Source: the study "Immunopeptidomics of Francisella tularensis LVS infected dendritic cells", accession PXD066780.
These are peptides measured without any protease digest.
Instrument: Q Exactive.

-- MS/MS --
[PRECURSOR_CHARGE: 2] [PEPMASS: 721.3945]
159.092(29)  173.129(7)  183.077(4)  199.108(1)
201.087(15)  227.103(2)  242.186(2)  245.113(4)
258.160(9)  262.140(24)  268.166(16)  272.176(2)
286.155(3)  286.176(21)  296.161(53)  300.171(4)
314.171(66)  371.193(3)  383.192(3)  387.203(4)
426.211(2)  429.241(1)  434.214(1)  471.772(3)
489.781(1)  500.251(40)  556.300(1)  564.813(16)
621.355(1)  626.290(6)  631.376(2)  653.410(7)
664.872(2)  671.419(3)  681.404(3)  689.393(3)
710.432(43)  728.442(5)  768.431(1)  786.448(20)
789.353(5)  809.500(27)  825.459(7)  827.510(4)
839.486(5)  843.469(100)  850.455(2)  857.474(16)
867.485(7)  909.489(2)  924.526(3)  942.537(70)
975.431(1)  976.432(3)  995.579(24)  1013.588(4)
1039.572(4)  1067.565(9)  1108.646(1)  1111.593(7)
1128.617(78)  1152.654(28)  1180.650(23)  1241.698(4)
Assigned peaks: 159.092 is immonium W; 183.077 is b2-H2O; 201.087 is b2; 242.186 is int(IK); 245.113 is y2-NH3; 258.160 is int(WV-CO); 262.140 is y2; 272.176 is int(IW-CO); 286.155 is int(WV); 286.176 is a3; 296.161 is b3-H2O; 300.171 is int(IW); 314.171 is b3; 387.203 is int(SIW); 471.772 is y9 2+; 500.251 is b4; 556.300 is y10-NH3 2+; 564.813 is y10 2+; 621.355 is y11 2+; 653.410 is int(PRGTIK); 664.872 is y12 2+; 689.393 is y6; 768.431 is y7-H2O; 786.448 is y7; 825.459 is y8-H2O; 843.469 is y8; 909.489 is b8; 924.526 is y9-H2O; 942.537 is y9; 1039.572 is a10; 1067.565 is b10; 1111.593 is y10-NH3; 1128.617 is y10; 1152.654 is a11; 1180.650 is b11; 1241.698 is y11
Putative IDs:
1. (+42.01)-ASIWVGPRGTIKD - 0.99
Modifications: acetylation on the N-terminus; Formula: C65H104N18O19; Precursor mass error: +1.3 ppm; Matched intensity: 77%; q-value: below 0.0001